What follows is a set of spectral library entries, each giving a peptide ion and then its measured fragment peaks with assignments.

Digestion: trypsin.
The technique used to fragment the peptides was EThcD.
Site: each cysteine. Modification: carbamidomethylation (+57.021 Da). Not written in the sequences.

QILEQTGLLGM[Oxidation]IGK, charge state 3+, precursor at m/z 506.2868
> 131.094 6 <z1>
> 148.509 14
> 178.316 100
> 178.323 19
> 233.149 7
> 242.149 6 <b2>
> 330.189 5
> 375.129 7
> 386.251 12
> 442.247 12
> 488.214 11
> 489.108 8
> 490.055 12
> 494.939 5
> 498.789 26
> 500.281 23 <parent-H2O+++>
> 500.615 26 <parent-H2O+++ M+1>
> 501.304 8 <c4>
> 521.274 33 <y5>
> 525.339 14
> 629.360 16 <c5>
> 634.358 14 <y6>
> 665.327 8
> 674.713 13
> 708.346 6
> 718.885 7
> 721.901 6
> 770.406 8 <b7>
> 883.486 14 <b8>
> 889.494 14 <z9>
> 962.492 9
> 1012.575 6
> 1012.662 14
> 1013.547 6
> 1017.548 7 <z10>
> 1070.617 24 <c10>
> 1146.599 7 <z11>
> 1359.733 5
> 1360.634 5
> 1387.757 12 <c13>
Match probability: 99%

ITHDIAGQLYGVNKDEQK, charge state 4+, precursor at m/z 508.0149
> 178.316 62
> 213.159 42
> 228.134 40
> 327.203 19
> 329.182 35
> 369.224 34 <c3>
> 397.281 17
> 422.233 20
> 459.233 21 <y8++>
> 459.267 20
> 498.805 26
> 502.272 35
> 530.304 18
> 617.337 37
> 631.317 28 <z5>
> 643.348 17 <c12++>
> 653.331 33 <z11++>
> 680.361 31
> 682.343 16
> 688.381 29
> 700.370 42 <c13++>
> 717.359 19 <z13++>
> 725.392 27 <c7>
> 731.423 26
> 761.907 17
> 764.417 44 <c14++>
> 785.438 20
> 786.443 77
> 787.449 90
> 801.457 31
> 802.460 100
> 821.930 50 <c15++>
> 831.416 36 <z15++>
> 831.917 42 <z15++ M+1>
> 885.510 35
> 886.452 32 <c16++>
> 899.946 34 <z16++>
> 950.479 63 <c17++>
> 1064.510 17 <z9>
> 1129.597 29 <c10>
Match probability: 99%

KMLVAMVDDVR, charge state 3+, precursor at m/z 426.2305
> 143.118 13
> 148.506 12
> 178.318 100
> 258.168 11 <z2>
> 261.160 16
> 302.158 19 <y5++>
> 375.234 20
> 387.224 21 <b7++>
> 419.873 29
> 436.707 11
> 454.239 19
> 457.264 16
> 504.241 35 <y4>
> 506.284 10
> 509.289 12
> 543.331 24 <b5>
> 552.766 21
> 556.343 12
> 560.357 16 <c5>
> 585.280 12
> 590.369 18
> 592.799 14
> 603.308 22 <y5>
> 609.337 15
> 656.316 14
> 674.372 33 <b6>
> 691.364 14
> 770.360 11
> 789.366 11 <z7>
> 790.464 12 <c7>
> 822.404 17
> 833.427 13
> 834.503 18
> 838.425 10
> 851.526 16
> 898.488 14
> 905.488 14 <c8>
> 917.429 10
> 1117.542 30
> 1119.585 17 <c10>
Match probability: 99%